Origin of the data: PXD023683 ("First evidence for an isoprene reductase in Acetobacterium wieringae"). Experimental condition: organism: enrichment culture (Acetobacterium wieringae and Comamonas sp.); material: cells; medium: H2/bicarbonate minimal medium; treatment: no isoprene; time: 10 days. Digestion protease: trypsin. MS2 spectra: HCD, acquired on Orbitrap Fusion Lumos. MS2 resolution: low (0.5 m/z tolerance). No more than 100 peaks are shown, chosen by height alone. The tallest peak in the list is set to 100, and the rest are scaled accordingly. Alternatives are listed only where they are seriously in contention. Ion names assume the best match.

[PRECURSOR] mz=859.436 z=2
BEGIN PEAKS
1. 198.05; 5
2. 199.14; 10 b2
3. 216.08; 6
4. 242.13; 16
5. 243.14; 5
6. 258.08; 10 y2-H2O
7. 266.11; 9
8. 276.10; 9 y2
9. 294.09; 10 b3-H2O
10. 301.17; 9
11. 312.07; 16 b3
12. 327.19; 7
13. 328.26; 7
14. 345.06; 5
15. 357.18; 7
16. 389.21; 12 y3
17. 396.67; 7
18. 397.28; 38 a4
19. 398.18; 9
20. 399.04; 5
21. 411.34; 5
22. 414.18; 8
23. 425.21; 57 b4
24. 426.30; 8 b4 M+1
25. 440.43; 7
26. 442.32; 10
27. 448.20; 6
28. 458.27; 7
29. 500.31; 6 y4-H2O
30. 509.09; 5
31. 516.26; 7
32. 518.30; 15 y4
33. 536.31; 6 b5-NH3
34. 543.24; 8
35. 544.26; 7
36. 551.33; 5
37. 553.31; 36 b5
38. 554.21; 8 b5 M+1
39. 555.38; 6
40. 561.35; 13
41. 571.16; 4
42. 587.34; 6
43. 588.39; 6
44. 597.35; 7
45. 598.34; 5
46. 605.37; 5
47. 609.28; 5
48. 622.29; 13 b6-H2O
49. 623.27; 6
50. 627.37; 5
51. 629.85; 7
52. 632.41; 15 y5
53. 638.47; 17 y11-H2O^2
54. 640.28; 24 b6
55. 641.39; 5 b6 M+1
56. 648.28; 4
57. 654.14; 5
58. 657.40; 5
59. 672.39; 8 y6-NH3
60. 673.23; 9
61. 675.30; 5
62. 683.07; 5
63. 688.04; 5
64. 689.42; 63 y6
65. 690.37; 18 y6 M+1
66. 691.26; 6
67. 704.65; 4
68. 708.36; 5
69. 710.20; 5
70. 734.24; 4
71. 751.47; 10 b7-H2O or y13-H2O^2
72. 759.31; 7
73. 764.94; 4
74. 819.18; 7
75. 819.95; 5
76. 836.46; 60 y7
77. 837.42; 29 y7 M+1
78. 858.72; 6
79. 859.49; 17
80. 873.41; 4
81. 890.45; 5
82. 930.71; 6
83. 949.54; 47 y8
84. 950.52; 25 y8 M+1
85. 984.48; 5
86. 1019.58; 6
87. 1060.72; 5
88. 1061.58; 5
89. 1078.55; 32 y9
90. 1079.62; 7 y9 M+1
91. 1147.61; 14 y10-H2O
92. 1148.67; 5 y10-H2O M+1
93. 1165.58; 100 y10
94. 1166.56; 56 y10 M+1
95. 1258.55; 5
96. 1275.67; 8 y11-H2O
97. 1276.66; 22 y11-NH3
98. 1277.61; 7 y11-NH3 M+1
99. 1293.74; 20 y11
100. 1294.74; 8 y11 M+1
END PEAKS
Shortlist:
* [Gln->pyro-Glu]-QSLLQSELFGNELEK, probability 99%
Modified residues: cyclisation to pyroglutamate on the N-terminus
Calculated mass: 1716.8570 Da
Share of listed intensity explained: 69%
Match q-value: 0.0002
Measured neutral mass: 1716.857 Da
Stretches of unproven order: Q1-S2, E14-K15